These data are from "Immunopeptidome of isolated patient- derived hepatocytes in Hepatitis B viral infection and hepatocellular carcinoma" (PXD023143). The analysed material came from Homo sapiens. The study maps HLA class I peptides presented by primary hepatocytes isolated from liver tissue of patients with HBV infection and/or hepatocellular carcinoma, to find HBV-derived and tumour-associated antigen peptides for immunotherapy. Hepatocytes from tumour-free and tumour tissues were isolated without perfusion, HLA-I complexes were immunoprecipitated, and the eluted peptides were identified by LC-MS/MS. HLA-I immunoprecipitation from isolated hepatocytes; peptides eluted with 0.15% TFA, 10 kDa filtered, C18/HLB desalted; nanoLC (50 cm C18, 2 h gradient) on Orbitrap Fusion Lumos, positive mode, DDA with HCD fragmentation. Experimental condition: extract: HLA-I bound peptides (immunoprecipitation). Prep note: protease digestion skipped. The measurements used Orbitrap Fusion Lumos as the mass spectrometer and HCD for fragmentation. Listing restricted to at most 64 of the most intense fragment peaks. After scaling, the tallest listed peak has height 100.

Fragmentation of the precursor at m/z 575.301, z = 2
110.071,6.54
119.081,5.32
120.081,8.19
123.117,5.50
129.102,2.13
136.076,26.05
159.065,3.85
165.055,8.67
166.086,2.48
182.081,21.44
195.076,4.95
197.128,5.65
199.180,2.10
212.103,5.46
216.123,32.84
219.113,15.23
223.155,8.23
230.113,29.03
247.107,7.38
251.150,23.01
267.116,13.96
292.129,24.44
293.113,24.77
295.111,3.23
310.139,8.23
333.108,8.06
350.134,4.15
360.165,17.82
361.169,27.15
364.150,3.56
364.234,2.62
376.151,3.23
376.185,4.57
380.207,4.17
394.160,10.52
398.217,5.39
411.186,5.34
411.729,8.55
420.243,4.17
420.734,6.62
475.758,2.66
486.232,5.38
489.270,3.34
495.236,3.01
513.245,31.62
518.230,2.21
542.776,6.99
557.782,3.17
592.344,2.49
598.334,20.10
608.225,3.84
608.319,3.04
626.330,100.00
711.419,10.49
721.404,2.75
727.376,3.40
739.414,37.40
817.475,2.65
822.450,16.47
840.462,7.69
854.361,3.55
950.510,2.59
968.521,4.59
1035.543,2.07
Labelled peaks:
y1: 182.081
y2: 310.139
y3: 411.186
b2: 251.150
b3: 398.217
b4: 513.245
b5: 626.330
b6: 739.414
b7: 840.462
b7++: 420.734
b8: 968.521
y2-H2O: 292.129
y2-NH3: 293.113
y3-NH3: 394.160
b3-H2O: 380.207
b4-H2O: 495.236
b5-H2O: 608.319
b6-H2O: 721.404
b7-H2O: 822.450
b7-H2O++: 411.729
b8-H2O: 950.510
b8-H2O++: 475.758
a2: 223.155
a5: 598.334
a6: 711.419
TQ-H2O internal: 212.103
TQ internal: 230.113
LFD internal: 376.185
LFDI internal: 489.270
Imm-H: 110.071
Imm-F: 120.081
Imm-Y: 136.076
Candidate: HLFDIITQY
Confidence: 0.99
Mods: none
Formula: C55H80N12O15
Calculated mass: 1148.5866 Da
Bonds covered: 7 of 8
Species: Homo sapiens
Observed mass: 1148.587 Da